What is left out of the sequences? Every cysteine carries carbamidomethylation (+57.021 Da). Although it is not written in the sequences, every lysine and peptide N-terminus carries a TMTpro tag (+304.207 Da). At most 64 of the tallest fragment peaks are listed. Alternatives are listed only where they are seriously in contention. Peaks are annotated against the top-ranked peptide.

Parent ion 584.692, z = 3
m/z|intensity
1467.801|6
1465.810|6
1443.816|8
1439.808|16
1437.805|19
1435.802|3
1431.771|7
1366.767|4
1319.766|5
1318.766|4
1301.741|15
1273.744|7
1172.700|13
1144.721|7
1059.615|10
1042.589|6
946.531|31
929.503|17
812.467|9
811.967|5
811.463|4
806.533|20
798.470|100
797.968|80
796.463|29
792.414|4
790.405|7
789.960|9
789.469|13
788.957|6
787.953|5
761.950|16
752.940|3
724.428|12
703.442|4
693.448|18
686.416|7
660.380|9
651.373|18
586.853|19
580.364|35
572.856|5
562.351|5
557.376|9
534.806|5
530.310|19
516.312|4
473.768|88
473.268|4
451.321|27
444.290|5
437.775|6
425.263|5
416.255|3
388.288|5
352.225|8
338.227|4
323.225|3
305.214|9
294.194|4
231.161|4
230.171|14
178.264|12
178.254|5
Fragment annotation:
| m/z | ion |
|---|---|
| 231.161 | b1^2+ |
| 305.214 | whole tag |
| 352.225 | b3^2+ |
| 416.255 | b4^2+ |
| 451.321 | y1 |
| 473.768 | b5^2+ |
| 516.312 | y6-H2O^2+ |
| 530.310 | b6^2+ |
| 557.376 | b2-NH3 |
| 562.351 | y2-H2O |
| 580.364 | y2 |
| 586.853 | b7^2+ |
| 651.373 | b8^2+ |
| 686.416 | b3-NH3 |
| 693.448 | y3 |
| 703.442 | b3 |
| 806.533 | y4 |
| 929.503 | b5-NH3 |
| 946.531 | b5 |
| 1042.589 | b6-NH3 |
| 1059.615 | b6 |
| 1172.700 | b7 |
| 1273.744 | y8-H2O |
| 1301.741 | b8 |
Sequences that fit:
  RIEQDLLEK (0.99)
Mods: only the fixed ones; Theoretical neutral mass: 1751.0438 Da; Explained intensity: 46%; Backbone bonds with an ion: 7 of 8; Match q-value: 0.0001; From protein: Nexilin (Nexn, Q7TPW1); Organism: Mus musculus; Residues the ladder does not order: I2-E3

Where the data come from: The sample was obtained from Mus musculus. Digestion: trypsin. Fragment spectra were generated by HCD and measured on Orbitrap Fusion Lumos.